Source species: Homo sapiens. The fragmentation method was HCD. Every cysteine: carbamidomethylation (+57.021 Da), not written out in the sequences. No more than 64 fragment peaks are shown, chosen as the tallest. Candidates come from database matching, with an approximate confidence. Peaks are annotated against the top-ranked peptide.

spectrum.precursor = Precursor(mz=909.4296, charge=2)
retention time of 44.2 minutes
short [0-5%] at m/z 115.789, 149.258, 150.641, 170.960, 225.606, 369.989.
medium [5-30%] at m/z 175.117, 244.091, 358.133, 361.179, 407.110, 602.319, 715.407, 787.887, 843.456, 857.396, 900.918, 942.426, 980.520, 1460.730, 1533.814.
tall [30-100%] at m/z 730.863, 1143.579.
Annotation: y1+ 175.117 | y3+ 361.179 | y5+ 602.319 | y6+ 715.407 | y7+ 843.456 | y8+ 980.520 | y9+ 1143.579 | y12+ 1460.730 | y12++ 730.863 | y13++ 787.887 | b2+ 244.091 | b3+ 358.133 | precursor-NH3++ 900.918
Best hit: DQNPGYYHQLLQGER
ID confidence: 99%
Mass error: -2.5 ppm; Backbone bonds with an ion: 9 of 14